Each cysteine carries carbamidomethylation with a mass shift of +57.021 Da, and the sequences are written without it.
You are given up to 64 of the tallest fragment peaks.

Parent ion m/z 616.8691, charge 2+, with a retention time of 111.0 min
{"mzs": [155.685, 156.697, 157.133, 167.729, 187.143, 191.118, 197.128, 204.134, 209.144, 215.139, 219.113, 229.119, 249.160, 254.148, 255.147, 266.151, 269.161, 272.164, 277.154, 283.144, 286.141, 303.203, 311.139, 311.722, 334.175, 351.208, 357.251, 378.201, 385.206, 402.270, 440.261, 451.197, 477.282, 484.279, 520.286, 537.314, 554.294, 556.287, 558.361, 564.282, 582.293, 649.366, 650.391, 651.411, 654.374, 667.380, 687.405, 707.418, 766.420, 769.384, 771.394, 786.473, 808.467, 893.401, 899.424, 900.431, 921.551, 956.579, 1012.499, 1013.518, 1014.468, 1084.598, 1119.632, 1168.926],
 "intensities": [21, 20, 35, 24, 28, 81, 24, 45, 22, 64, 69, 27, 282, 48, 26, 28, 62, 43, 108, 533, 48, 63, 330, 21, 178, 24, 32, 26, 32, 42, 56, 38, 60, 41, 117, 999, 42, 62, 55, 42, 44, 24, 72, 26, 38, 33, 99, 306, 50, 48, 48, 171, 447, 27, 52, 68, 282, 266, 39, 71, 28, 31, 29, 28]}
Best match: LYGIVEGVVVGK
Certainty: 0.99
Chemical formula: C58H97N13O16
Precursor error: +4.9 ppm
Explained intensity: 23%
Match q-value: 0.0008
Observed mass: 1231.724 Da
Stretches of unproven order: G7-V8, G11-K12
What each peak is: y2 (204.134) | y3 (303.203) | y4 (402.270) | y6 (558.361) | y7 (687.405) | y8 (786.473) | y10 (956.579) | y11 (1119.632) | b2 (277.154) | b3 (334.175) | a2 (249.160) | int(VEG) (286.141) | int(VEGV) (385.206)
Probable co-eluting peptide: FYLTGIPPAPR (2+, m/z 616.35): b2 (311.139) | y4 (440.261) | y5 (537.314) | b5 (582.293) | y7 (707.418) | y8 (808.467) | y9 (921.551)

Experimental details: Taxon: Aquifex aeolicus. Conditions of this sample: strain: VF5; material: cells; medium: SME mineral medium with H2/CO2 and thiosulfate; time: late exponential phase; extract: soluble fraction. Cleavage enzyme: trypsin. How were the spectra acquired? On Q Exactive, using HCD.